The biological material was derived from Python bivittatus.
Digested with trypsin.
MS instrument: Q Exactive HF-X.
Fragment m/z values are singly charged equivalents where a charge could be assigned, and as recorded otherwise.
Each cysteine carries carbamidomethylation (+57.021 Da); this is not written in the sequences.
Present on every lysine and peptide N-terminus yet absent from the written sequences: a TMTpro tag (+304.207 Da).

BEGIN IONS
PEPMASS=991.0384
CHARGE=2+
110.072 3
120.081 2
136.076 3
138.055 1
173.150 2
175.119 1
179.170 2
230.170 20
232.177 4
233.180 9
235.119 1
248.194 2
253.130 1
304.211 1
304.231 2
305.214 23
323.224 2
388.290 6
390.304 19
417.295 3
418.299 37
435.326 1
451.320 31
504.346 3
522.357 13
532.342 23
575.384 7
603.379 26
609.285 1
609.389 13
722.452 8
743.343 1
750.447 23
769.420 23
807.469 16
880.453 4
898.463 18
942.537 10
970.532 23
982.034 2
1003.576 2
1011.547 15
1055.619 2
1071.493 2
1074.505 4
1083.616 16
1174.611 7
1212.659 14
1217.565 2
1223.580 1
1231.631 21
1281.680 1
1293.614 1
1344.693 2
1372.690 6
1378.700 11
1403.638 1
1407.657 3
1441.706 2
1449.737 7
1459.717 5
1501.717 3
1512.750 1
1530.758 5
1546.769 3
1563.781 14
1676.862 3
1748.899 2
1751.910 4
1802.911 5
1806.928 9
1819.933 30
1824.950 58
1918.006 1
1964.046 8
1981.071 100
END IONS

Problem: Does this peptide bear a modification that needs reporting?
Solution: Modifications to report: none.

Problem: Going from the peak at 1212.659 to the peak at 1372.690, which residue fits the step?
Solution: The two peaks differ by 160.031; this matches cysteine (C) with carbamidomethylation, residue mass 160.031.

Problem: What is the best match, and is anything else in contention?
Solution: INAFGYLECSAK
Match confidence: firm, 99%

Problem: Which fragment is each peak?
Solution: 120.081: Imm-F, 136.076: Imm-Y, 305.214: tag ion, 390.304: a1+, 418.299: b1+, 451.320: y1+, 504.346: a2+, 522.357: y2+, 532.342: b2+, 575.384: a3+, 603.379: b3+, 609.389: y3+, 722.452: a4+, 750.447: b4+, 769.420: y4+, 807.469: b5+, 880.453: y5-H2O+, 898.463: y5+, 942.537: a6+, 970.532: b6+, 982.034: precursor-H2O++, 1011.547: y6+, 1055.619: a7+, 1083.616: b7+, 1174.611: y7+, 1212.659: b8+, 1231.631: y8+, 1344.693: a9+, 1372.690: b9+, 1378.700: y9+, 1441.706: b10-H2O+, 1449.737: y10+, 1459.717: b10+, 1512.750: b11-H2O+, 1530.758: b11+, 1563.781: y11+, 1981.071: precursor+

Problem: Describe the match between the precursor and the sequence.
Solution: -0.7 ppm, based on a calculated m/z of 991.0391.

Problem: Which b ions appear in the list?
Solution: b1, b2, b3, b4, b5, b6, b7, b8, b9, b10 and b11.

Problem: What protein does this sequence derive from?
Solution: Rho-related GTP-binding protein RhoC (LOC103067298, A0A9F3QUX5), residues 151 to 162.

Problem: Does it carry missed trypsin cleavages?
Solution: No missed cleavages.